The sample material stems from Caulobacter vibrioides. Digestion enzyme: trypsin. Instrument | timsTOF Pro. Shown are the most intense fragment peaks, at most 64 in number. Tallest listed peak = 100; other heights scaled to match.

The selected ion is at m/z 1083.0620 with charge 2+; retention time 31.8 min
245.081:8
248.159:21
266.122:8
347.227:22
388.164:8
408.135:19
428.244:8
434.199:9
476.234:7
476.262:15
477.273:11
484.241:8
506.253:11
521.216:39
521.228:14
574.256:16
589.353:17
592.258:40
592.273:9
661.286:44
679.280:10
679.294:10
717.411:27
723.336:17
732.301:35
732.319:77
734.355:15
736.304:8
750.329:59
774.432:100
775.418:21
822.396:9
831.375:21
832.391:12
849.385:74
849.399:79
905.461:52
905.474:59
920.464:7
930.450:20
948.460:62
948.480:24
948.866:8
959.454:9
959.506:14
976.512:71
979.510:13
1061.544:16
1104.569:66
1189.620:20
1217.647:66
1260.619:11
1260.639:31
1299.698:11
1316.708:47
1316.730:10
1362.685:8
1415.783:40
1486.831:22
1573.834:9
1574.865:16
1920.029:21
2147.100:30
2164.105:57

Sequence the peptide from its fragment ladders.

The precursor, m/z 1083.0620 with charge state 2+, has neutral mass 2164.109 Da.

y ladder, starting at 19.018 for water plus a proton, read from the C-terminus:
y2 248.159: +229.141 = a gap consistent with K + T
y3 347.227: +99.068 = V
y4 476.262: +129.035 = E
y5 589.353: +113.091 = L/I
y6 717.411: +128.058 = Q
y7 774.432: +57.021 = G
y8 905.474: +131.042 = M
y9 976.512: +71.038 = A
y10 1104.569: +128.057 = Q
y11 1217.647: +113.078 = L/I
y12 1316.730: +99.083 = V
y13 1415.783: +99.053 = V
y14 1486.831: +71.048 = A
Last y ion to whole peptide (MH+): 678.29 = an unresolved gap

b ladder as read from the N-terminus, with a proton (1.007) as the base:
b2 245.081: +244.074 = a gap consistent with D + E, or M(+15.99) + P
b3 408.135: +163.054 = Y
b4 521.228: +113.093 = L/I
b5 592.258: +71.030 = A
b6 679.294: +87.036 = S
b7 750.329: +71.035 = A
b8 849.399: +99.070 = V
b9 948.460: +99.061 = V
b10 1061.544: +113.084 = L/I
b11 1189.620: +128.076 = Q
b12 1260.639: +71.019 = A

Together the steps give {244.074}YLASAVVLQAMGQLEV{229.141}, with each open stretch written as its mass. Leu and Ile weigh the same, so both are written L.

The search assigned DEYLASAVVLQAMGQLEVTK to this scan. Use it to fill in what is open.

244.074: DE, 244.070 by calculation
229.141: TK, 229.143 by calculation
Peptide mass: 2164.109 Da (calculated).

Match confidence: 99%
Ion assignments:
245.081	b2
248.159	y2
347.227	y3
388.164	int. QAMG
408.135	b3
476.262	y4
521.228	b4
574.256	b5-18
589.353	y5
592.258	b5
661.286	b6-18
679.294	b6
717.411	y6
732.319	b7-18
750.329	b7
774.432	y7
831.375	b8-18
849.399	b8
905.474	y8
920.464	a9
930.450	b9-18
948.460	b9
976.512	y9
1061.544	b10
1104.569	y10
1189.620	b11
1217.647	y11
1260.639	b12
1299.698	y12-17
1316.730	y12
1415.783	y13
1486.831	y14
1573.834	y15